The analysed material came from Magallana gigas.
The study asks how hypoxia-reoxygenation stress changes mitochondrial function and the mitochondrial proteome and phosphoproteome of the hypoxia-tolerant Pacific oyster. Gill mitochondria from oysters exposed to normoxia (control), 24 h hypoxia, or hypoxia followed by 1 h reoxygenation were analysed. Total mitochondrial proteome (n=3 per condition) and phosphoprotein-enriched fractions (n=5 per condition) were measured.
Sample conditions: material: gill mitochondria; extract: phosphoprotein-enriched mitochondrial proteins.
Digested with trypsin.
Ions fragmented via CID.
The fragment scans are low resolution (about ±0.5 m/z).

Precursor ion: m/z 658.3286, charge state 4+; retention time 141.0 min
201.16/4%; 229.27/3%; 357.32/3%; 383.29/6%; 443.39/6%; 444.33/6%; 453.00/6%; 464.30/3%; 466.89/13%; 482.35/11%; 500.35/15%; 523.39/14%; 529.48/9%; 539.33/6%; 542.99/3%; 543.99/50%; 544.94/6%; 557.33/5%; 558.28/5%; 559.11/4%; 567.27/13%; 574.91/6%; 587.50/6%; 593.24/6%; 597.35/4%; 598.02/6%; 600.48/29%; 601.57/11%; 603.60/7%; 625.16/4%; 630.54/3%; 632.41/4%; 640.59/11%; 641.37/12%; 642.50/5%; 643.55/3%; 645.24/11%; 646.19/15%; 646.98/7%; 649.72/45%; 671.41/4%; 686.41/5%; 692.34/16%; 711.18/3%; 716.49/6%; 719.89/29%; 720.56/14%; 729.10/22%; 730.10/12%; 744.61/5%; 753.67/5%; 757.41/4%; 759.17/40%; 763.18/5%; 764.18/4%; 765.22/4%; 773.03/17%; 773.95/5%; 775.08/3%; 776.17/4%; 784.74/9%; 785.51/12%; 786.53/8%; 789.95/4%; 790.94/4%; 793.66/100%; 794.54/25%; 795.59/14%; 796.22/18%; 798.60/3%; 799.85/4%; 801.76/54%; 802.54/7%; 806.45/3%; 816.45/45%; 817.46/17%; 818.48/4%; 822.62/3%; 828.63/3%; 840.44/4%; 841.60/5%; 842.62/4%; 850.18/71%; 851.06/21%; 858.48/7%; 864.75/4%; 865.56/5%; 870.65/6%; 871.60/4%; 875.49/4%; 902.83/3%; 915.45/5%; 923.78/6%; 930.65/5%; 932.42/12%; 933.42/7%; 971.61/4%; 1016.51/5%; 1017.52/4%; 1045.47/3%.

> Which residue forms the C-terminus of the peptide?
Lysine (K)

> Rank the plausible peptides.
DIQSLNNFIEEQLSNSPEKPEAK (prob. 99%)

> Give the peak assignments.
793.66 is y14^2, 850.18 is y15^2, 801.76 is y21^3, 543.99 is y10^2, 816.45 is b14^2, 759.17 is y20^3, 719.89 is y13-H2O^2, 600.48 is y11^2, 729.10 is y13^2, 773.03 is b13^2, 692.34 is y18^3, 500.35 is y9^2, 523.39 is b9^2 or y14-H2O^3, 466.89 is b8^2, 567.27 is y15^3, 932.42 is b8, 785.51 is b7, 933.42 is b8 iso1, 557.33 is b5, 671.41 is b6, 1045.47 is b9, 357.32 is b3, 229.27 is b2

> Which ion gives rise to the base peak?
m/z 793.66 is labelled y14^2, which refers to the last 14 residues (EEQLSNSPEKPEAK), charge 2+.

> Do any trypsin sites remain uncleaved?
No site was missed.

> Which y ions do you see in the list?
y9, y10, y11, y13, y14, y15, y18, y20 and y21.

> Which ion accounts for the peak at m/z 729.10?
The peak at m/z 729.10 belongs to y13^2, i.e. the last 13 residues (EQLSNSPEKPEAK), charge 2+.